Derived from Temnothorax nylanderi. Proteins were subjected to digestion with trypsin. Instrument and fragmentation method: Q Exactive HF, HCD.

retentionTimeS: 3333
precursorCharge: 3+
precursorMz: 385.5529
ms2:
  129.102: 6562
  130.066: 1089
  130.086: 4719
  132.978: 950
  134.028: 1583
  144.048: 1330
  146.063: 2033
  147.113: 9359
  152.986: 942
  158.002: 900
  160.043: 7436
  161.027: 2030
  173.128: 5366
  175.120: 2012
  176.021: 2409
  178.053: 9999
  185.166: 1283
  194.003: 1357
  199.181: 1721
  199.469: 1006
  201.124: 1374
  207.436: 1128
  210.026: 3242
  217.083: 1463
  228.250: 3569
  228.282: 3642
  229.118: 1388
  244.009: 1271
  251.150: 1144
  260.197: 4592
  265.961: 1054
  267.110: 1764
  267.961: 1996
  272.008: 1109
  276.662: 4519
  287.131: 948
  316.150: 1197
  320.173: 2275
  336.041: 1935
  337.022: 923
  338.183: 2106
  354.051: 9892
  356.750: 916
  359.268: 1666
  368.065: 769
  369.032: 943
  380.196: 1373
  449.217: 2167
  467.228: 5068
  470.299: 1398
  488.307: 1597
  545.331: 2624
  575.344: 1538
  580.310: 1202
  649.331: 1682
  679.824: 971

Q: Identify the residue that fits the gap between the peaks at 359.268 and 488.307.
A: The difference is 129.039, which corresponds to glutamate (E), residue mass 129.043.

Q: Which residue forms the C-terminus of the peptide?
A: Lysine (K).

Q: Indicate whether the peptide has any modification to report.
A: None.

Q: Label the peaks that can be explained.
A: y1+ +K (147.113), y2+ +I (260.197), y3+ +V (359.268), y4+ +E (488.307), y5+ +S (575.344), b2+ +SI (201.124), b3+ +H (338.183), b4+ +E (467.228), b5+ +L (580.310), y1-H2O+ (129.102), y1-NH3+ (130.086), y4-H2O+ (470.299), b3-H2O+ (320.173), b4-H2O+ (449.217), b6-H2O+ (649.331), a2+ (173.128), internal SEV (316.150), internal IHE (380.196)

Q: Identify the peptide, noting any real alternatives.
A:
1) SIHELSEVIK (almost certain)

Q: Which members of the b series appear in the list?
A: b2, b3, b4 and b5.

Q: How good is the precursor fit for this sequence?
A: Since the calculated m/z is 385.5520, the error works out to +2.2 ppm.

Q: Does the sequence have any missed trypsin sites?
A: It has none.

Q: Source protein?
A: Apolipophorins (LOC112453878, A0A6J1PMU0, Temnothorax curvispinosus), residues 2675 to 2684 (not unique: other genes encoding it, 1).